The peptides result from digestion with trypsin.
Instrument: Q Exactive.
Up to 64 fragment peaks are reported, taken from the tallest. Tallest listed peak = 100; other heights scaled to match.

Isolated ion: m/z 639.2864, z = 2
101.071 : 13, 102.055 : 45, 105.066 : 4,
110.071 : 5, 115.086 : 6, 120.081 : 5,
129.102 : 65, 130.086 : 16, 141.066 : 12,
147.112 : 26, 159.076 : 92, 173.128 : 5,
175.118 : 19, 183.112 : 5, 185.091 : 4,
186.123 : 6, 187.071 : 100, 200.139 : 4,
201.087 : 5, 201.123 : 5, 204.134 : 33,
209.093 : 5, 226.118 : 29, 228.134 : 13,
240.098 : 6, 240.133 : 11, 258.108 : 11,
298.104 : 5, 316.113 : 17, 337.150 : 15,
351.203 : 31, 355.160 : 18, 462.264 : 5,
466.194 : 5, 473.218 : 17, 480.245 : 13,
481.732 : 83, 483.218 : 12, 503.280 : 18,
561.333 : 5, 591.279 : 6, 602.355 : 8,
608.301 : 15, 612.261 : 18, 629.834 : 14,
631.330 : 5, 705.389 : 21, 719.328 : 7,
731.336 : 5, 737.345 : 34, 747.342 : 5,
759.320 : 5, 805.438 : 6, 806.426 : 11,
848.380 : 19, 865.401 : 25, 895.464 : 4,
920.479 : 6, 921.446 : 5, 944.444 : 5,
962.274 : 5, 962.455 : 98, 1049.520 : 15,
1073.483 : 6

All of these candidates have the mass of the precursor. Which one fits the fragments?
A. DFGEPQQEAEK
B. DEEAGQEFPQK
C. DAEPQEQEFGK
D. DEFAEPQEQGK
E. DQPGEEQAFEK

C, i.e. DAEPQEQEFGK. The counts of b and y ions that match are 1 for A, 1 for B, 11 for C, 2 for D and 1 for E.

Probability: 99%
Peaks accounted for: b2 187.071 | y8 962.455 | a2 159.076 | y8++ 481.732 | y1-H2O 129.102 | imm. E 102.055 | y6 737.345 | y2 204.134 | y3 351.203 | int PQ 226.118 | y1 147.112 | y7 865.401 | y7-NH3 848.380 | int EPQ 355.160 | int PQEQE 612.261 | y8-NH3++ 473.218 | b3 316.113 | y1-NH3 130.086 | int EPQ-H2O 337.150 | y5 608.301 | imm. Q 101.071 | y4 480.245 | int PQEQ 483.218 | int QE 258.108 | y6-H2O 719.328 | y2-H2O 186.123 | y5-NH3 591.279 | int QE-H2O 240.098 | y9-H2O 1073.483 | int AE 201.087 | b3-H2O 298.104 | imm. F 120.081 | y8-H2O 944.444